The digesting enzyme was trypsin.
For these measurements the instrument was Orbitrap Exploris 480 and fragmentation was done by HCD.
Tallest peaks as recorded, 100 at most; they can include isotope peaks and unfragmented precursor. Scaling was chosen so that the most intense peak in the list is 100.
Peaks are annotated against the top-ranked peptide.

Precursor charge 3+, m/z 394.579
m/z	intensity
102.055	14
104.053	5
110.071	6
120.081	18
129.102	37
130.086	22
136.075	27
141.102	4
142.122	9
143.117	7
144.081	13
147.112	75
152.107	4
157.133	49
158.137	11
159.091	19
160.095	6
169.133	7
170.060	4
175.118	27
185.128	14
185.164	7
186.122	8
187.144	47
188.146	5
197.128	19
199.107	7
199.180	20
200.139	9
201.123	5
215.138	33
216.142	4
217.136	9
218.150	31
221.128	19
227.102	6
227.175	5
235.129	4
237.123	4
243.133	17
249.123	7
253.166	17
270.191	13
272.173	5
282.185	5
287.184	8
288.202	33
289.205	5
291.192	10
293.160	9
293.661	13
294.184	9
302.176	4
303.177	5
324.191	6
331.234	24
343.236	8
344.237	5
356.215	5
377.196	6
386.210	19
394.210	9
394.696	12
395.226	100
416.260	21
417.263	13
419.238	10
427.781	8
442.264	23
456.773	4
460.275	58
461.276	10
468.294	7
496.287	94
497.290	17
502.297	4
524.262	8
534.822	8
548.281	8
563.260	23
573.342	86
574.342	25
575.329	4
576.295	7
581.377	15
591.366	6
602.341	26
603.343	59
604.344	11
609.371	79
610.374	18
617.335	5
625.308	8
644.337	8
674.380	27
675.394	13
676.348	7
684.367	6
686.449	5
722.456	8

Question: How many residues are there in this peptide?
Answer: 10 residues long.

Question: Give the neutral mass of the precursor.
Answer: 1180.715 Da, obtained as 3 × (m/z − 1.00728).

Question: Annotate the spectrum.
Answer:
mz,ion
102.055,immonium E
129.102,y1-H2O
130.086,y1-NH3
147.112,y1
175.118,b3-H2O²⁺
200.139,y2-H2O
201.123,y2-NH3
218.150,y2
253.166,b2-NH3
270.191,b2
287.184,y5²⁺
331.234,y3
356.215,int(EII)
442.264,y4-H2O
456.773,y8²⁺
460.275,y4
461.276,y4 isotope
468.294,a4
496.287,b4
497.290,b4 isotope
534.822,y9²⁺
581.377,a5
591.366,b5-H2O
609.371,b5
610.374,b5 isotope
686.449,y6
722.456,b6

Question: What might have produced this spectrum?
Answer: IRPEIIELAK
Est. probability: 0.99